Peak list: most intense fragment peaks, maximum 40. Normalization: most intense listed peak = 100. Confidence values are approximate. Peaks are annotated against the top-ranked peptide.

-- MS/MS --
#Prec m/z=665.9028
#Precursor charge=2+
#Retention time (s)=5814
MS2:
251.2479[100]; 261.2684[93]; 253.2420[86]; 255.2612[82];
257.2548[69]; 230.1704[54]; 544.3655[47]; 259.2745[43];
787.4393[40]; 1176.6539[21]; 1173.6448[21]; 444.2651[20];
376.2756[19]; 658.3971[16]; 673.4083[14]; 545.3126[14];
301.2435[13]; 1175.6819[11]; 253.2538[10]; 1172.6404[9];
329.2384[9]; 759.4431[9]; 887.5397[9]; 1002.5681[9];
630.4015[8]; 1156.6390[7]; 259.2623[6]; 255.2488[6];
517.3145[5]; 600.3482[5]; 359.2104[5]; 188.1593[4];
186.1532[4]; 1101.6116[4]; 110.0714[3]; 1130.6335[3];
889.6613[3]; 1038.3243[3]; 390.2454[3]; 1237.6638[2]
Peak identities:
mz,ion
230.1704,tag ion
301.2435,a1
329.2384,b1
376.2756,y1
444.2651,b2
517.3145,a3
544.3655,y3
545.3126,b3
630.4015,a4
658.3971,b4
673.4083,y4
759.4431,a5
787.4393,b5
887.5397,y6
1002.5681,y7
Proposed peptide: [TMT6plex]-VDTLEPAK[TMT6plex] (0.99)
Observed mass: 1329.791 Da; Order not fixed by the main ion series: P6-A7

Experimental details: Source species: Mytilus galloprovincialis. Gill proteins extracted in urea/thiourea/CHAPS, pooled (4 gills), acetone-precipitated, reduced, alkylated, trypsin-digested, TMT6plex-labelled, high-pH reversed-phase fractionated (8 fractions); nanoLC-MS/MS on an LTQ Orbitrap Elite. Sample details: run type: fraction series; material: gills; mixed conditions: control, solvent control (acetone) and TDCPP 10 µg/L at 7 and 28 days; extract: high pH reversed-phase peptide fraction; fraction: fraction 4. Peptides were produced with trypsin as the protease. Mass spectrometer: LTQ Orbitrap Elite.